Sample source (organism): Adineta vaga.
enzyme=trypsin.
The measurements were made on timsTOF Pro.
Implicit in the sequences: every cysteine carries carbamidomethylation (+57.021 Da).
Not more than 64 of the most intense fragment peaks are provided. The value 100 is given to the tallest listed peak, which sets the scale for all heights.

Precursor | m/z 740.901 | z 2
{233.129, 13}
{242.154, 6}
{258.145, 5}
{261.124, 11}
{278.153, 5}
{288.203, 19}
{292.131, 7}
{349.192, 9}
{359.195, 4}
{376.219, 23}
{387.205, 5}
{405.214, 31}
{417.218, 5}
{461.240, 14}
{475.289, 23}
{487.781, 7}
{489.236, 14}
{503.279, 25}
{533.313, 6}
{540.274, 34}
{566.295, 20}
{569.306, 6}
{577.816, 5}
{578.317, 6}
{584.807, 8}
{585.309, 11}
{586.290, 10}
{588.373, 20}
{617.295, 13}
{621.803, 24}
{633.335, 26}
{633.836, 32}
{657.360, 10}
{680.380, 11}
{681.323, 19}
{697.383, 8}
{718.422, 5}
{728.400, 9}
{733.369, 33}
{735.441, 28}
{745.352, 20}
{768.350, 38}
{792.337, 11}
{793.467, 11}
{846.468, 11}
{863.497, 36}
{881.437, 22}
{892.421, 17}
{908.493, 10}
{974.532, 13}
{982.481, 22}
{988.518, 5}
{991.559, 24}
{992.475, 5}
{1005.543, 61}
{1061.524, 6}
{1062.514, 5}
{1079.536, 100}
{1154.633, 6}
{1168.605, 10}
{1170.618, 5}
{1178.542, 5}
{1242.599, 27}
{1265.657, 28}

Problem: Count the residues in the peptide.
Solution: 13 amino acid residues.

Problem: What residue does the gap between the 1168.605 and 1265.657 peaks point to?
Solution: It works out to 97.052, which fits proline (P) (residue mass 97.053).

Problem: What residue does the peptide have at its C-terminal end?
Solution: It is lysine (K).

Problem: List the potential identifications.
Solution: SKPYPDIFLAAMK
ID confidence: secure, 99%

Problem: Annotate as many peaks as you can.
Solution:
| m/z | ion |
|---|---|
| 278.153 | y2 |
| 349.192 | y3 |
| 533.313 | y5 |
| 680.380 | y6 |
| 793.467 | y7 |
| 908.493 | y8 |
| 1005.543 | y9 |
| 503.279 | y9(2+) |
| 1168.605 | y10 |
| 584.807 | y10(2+) |
| 1265.657 | y11 |
| 633.335 | y11(2+) |
| 697.383 | y12(2+) |
| 261.124 | y2-17 |
| 988.518 | y9-17 |
| 387.205 | int. LAAM |
| 489.236 | int. YPDI |
| 586.290 | int. PYPDI |
| 657.360 | int. PDIFLA |
| 585.309 | y10(2+)+i |
| 633.836 | y11(2+)+i |

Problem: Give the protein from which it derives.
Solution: HAD family hydrolase (EDS130_LOCUS19322, A0A814N369, Adineta ricciae), residues 168 to 180 (shared; other genes: 1).